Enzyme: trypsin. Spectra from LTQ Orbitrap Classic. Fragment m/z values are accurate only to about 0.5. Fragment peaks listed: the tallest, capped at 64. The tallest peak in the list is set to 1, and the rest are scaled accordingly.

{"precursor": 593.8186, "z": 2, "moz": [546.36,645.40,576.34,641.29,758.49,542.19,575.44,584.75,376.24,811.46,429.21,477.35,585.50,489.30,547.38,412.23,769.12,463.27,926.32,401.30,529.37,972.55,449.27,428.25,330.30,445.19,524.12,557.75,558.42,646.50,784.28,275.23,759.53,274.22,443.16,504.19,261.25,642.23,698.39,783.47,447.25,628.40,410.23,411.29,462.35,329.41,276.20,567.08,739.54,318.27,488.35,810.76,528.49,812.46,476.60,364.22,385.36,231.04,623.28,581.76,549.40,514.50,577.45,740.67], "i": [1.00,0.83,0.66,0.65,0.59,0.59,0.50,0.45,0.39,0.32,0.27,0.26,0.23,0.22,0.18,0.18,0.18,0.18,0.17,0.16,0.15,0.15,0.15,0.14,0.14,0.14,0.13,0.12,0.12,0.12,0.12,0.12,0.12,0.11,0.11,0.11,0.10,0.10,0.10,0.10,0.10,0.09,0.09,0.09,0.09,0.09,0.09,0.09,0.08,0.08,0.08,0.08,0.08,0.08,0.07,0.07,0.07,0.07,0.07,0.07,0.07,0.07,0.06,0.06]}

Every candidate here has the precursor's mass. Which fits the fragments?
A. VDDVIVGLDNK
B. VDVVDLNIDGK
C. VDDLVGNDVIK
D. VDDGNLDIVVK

Best fit: A
Matched fragment ions of the b and y series: 14 for A, 5 for B, 6 for C and 3 for D.

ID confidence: 99%
Explained peaks:
ion	m/z
y2	261.25
b3	330.30
y3	376.24
a4	401.30
b4	429.21
y4	489.30
b5	542.19
y5	546.36
y5+i	547.38
prec-H2O²⁺	584.75
b6-H2O	623.28
y6-NH3	628.40
b6	641.29
b6+i	642.23
y6	645.40
y6+i	646.50
b7	698.39
y7	758.49
y7+i	759.53
a8	783.47
b8	811.46
b8+i	812.46
y9	972.55